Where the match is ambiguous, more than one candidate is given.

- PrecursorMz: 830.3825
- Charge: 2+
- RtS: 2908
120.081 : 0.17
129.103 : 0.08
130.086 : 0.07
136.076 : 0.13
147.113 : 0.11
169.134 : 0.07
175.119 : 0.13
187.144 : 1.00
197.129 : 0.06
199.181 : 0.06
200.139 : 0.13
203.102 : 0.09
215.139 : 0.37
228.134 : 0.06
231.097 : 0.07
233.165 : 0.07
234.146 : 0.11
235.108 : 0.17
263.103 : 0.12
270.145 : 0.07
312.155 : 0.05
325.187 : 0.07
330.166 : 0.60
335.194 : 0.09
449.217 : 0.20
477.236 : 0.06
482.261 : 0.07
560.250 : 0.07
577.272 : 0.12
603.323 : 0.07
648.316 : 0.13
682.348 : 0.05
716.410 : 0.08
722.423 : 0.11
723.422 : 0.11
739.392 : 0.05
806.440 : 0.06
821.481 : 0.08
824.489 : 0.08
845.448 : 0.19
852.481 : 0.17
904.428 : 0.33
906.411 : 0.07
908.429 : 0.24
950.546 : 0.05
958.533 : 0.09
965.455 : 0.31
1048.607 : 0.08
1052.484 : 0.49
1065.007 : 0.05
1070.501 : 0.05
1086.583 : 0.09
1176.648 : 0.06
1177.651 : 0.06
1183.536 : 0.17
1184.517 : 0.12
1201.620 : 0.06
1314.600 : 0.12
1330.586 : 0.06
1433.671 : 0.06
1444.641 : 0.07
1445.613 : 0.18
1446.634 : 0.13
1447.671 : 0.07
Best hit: TIDFMSGPYAQC(cam)AAK
Certainty: very high
Modifications: carbamidomethylation on C12 | Molecular formula: C72H110N18O23S2 | Precursor mass error: +4.3 ppm | Explained intensity: 59% | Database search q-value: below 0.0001 | Precursor neutral mass: 1658.750 Da | Order not fixed by the main ion series: T1-I2, P8-Y9, C12-A14
Identified fragments:
imm F	120.081
y1-H2O	129.103
y1-NH3	130.086
imm Y	136.076
y1	147.113
a2	187.144
b2-H2O	197.129
y2-H2O	200.139
b2	215.139
int. YA	235.108
int. DF	263.103
b3-H2O	312.155
b3	330.166
y4	449.217
b4	477.236
y5-NH3	560.250
y5	577.272
y6	648.316
y8	908.429
y9	965.455
y10	1052.484
y11	1183.536
y12	1330.586
y13	1445.613
Likely also present: RVPTPMGLPVQFTSK, charge 2, m/z 829.46; its peaks: y2 234.146, y3 335.194, y4 482.261, b7 739.392, y7 806.440, b8 852.481

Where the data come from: Proteins were proteolysed with trypsin. For these spectra the fragmentation method was HCD.